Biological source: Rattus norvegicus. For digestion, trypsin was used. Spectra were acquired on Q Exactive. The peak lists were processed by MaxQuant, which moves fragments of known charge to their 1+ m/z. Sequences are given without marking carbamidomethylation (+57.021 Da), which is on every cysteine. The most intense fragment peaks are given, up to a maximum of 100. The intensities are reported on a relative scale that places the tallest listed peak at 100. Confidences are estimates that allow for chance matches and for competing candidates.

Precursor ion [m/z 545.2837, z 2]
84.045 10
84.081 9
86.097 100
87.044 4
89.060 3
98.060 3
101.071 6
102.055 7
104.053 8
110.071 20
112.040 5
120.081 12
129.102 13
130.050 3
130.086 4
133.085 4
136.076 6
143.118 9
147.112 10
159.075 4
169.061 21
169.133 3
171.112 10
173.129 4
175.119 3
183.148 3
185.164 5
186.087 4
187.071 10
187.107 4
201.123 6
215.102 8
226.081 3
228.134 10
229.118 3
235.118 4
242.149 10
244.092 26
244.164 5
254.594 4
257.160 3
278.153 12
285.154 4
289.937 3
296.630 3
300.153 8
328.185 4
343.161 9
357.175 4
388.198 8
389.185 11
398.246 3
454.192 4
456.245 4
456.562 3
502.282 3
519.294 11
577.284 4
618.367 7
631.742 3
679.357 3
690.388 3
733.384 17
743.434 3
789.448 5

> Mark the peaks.
  84.05 immonium Q-17
  84.08 immonium K-17
  86.10 immonium L/I
  101.07 immonium Q
  102.06 a1
  104.05 immonium M
  129.10 y1-18
  130.05 b1
  130.09 y1-17
  143.12 int. GL-28
  147.11 y1
  159.08 a2
  169.06 b2-18
  171.11 int. GL
  187.07 b2
  187.11 int. DV-28
  201.12 int. LD-28
  215.10 int. DV
  226.08 b3-18
  228.13 int. GGL
  229.12 int. LD
  242.15 int. LQ
  244.09 b3
  278.15 y2
  328.19 int. LDV
  343.16 int. GGLD
  357.18 b4
  388.20 y3-18
  389.19 y3-17
  454.19 b5-18
  456.25 int. DVLQ
  519.29 y4
  618.37 y5
  733.38 y6

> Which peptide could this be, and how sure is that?
  [Acetyl]-SGGLDVLQMK 0.99

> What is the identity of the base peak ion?
m/z 86.097 = immonium L/I; the immonium ion of leucine or isoleucine.

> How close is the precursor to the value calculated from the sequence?
The error is -0.7 ppm relative to the theoretical m/z of 545.2841.

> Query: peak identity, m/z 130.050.
The ion b1 accounts for m/z 130.050: the first residue (S), charge 1+.

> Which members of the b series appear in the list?
b1, b2, b3 and b4.